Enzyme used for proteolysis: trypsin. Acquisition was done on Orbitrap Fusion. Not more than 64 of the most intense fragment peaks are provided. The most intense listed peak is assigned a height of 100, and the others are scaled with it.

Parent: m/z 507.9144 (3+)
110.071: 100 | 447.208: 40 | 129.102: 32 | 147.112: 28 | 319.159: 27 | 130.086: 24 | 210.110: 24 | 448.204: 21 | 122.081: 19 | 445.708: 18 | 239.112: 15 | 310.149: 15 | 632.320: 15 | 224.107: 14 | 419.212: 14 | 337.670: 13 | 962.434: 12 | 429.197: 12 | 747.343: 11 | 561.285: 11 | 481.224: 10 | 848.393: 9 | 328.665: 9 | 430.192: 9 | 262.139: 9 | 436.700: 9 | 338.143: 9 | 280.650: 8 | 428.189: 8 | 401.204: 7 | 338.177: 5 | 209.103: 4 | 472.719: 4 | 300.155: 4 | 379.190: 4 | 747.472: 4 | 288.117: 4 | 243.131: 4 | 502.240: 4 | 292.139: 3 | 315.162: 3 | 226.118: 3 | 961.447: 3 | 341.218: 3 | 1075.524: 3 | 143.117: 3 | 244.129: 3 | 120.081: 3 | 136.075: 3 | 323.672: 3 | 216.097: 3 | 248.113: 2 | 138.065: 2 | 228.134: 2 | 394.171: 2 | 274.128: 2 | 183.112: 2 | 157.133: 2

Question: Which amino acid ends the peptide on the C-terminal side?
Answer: That is lysine (K).

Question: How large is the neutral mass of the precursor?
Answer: A neutral mass of 1520.721 Da follows from (m/z − 1.00728) × 3.

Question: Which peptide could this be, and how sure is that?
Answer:
1. HTAHLNTDALEGDK: firm

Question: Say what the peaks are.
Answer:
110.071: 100 imm(H) | 447.208: 40 b4 | 129.102: 32 y1-18 | 147.112: 28 y1 | 319.159: 27 y3 | 130.086: 24 y1-17 | 210.110: 24 ? | 448.204: 21 y4 | 122.081: 19 ? | 445.708: 18 b8^2 | 239.112: 15 b2 | 310.149: 15 b3 | 632.320: 15 y6 | 224.107: 14 b4^2 | 419.212: 14 a4 | 337.670: 13 b6^2 | 962.434: 12 y9 | 429.197: 12 b4-18 | 747.343: 11 y7 | 561.285: 11 y5 | 481.224: 10 b9^2 | 848.393: 9 y8 | 328.665: 9 b6-18^2 | 430.192: 9 y4-18 | 262.139: 9 y2 | 436.700: 9 b8-18^2 | 338.143: 9 ? | 280.650: 8 b5^2 | 428.189: 8 ? | 401.204: 7 TDAL internal | 338.177: 5 ? | 209.103: 4 AH internal | 472.719: 4 b9-17^2 | 300.155: 4 DAL internal | 379.190: 4 b7-18^2 | 747.472: 4 ? | 288.117: 4 TDA internal | 243.131: 4 LE internal | 502.240: 4 precursor-17^3 | 292.139: 3 b3-18 | 315.162: 3 ? | 226.118: 3 ? | 961.447: 3 b9 | 341.218: 3 ? | 1075.524: 3 y10 | 143.117: 3 ? | 244.129: 3 y2-18 | 120.081: 3 ? | 136.075: 3 ? | 323.672: 3 ? | 216.097: 3 NT internal | 248.113: 2 ? | 138.065: 2 ? | 228.134: 2 LN internal | 394.171: 2 ? | 274.128: 2 ? | 183.112: 2 ? | 157.133: 2 ?

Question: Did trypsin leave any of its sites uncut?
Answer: No missed sites.

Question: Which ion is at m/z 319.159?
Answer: m/z 319.159 is assigned as y3, that is, the last 3 residues (GDK), charge 1+.

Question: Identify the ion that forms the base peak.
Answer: That's imm(H) at m/z 110.071, in other words the immonium ion of histidine.